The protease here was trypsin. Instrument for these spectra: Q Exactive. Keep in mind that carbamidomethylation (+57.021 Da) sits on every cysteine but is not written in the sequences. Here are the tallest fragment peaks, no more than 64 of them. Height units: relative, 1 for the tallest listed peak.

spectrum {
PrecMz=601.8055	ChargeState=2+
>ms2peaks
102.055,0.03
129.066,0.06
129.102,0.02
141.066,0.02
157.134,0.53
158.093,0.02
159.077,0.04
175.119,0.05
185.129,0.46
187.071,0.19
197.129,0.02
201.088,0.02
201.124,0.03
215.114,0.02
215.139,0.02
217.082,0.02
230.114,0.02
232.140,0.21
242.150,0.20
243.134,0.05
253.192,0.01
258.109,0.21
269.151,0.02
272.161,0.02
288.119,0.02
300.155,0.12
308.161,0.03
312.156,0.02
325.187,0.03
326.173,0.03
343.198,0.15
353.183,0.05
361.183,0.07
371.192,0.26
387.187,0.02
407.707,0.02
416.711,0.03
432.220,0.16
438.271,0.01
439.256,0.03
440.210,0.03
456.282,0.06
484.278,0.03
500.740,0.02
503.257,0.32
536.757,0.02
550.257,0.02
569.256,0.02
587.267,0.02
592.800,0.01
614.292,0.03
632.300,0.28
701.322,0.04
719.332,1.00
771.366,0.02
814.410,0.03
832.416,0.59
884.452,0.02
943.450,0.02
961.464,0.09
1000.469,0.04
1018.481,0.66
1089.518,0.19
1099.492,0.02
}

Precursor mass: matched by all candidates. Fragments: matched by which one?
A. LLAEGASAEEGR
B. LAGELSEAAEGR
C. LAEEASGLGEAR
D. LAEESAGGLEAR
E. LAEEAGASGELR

B.

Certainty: 0.99
Identified fragments: 102.055 E immonium | 129.066 internal-AG | 157.134 a2 | 158.093 y1-NH3 | 159.077 internal-GE-CO | 175.119 y1 | 185.129 b2 | 187.071 internal-GE | 201.088 internal-EA | 201.124 internal-LS | 215.114 y2-NH3 | 215.139 internal-EL-CO | 217.082 internal-SE | 232.140 y2 | 242.150 b3 | 243.134 internal-EL | 258.109 internal-AGE | 288.119 internal-SEA | 300.155 internal-GEL | 343.198 a4 | 353.183 b4-H2O | 361.183 y3 | 371.192 b4 | 387.187 internal-GELS | 407.707 y8-H2O(2+) | 416.711 y8(2+) | 432.220 y4 | 456.282 a5 | 484.278 b5 | 500.740 y10-H2O(2+) | 503.257 y5 | 592.800 prec-H2O(2+) | 614.292 y6-H2O | 632.300 y6 | 701.322 y7-H2O | 719.332 y7 | 814.410 y8-H2O | 832.416 y8 | 943.450 y9-H2O | 961.464 y9 | 1000.469 y10-H2O | 1018.481 y10 | 1089.518 y11